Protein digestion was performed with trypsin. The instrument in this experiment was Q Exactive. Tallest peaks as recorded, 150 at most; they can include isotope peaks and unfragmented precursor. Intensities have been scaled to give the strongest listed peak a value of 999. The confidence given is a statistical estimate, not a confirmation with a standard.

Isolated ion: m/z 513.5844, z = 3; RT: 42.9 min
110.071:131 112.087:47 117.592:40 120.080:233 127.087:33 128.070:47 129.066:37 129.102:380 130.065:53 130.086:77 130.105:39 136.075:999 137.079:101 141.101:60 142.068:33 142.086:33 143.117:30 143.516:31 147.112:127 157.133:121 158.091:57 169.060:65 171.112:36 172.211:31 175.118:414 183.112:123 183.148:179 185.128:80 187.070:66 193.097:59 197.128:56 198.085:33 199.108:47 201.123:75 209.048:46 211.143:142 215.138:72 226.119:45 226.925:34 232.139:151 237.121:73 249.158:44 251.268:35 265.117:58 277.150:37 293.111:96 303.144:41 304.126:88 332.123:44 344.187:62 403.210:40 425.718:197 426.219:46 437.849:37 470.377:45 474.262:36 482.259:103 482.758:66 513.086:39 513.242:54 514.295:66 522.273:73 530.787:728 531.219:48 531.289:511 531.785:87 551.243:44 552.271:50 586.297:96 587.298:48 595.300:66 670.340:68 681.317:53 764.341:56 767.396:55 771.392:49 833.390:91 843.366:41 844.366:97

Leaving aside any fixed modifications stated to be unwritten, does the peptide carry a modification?
No.

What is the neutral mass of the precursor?
By the relation M = (m/z − 1.00728) × 3, M is 1537.731 Da.

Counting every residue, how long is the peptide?
13 amino acid residues.

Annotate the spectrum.
Imm-R-NH3 at 112.087 | int(GA) at 129.066 | Imm-Y at 136.075 | Imm-Y iso1 at 137.079 | y1-NH3 at 158.091 | b2-H2O at 169.060 | y1 at 175.118 | int(PL-CO) at 183.148 | b2 at 187.070 | int(PL) at 211.143 | int(YE-CO) at 265.117 | int(YE) at 293.111 | b3-H2O at 332.123 | y6++ at 344.187 | y3 at 403.210 | y7++ at 425.718 | y7++ iso1 at 426.219 | y8++ at 482.259 | y8++ iso1 at 482.758 | y9-NH3++ at 522.273 | y9++ at 530.787 | y9++ iso1 at 531.289 | y10-H2O++ at 586.297 | y6-NH3 at 670.340

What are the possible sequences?
EGYEPLYGARPMR, 0.99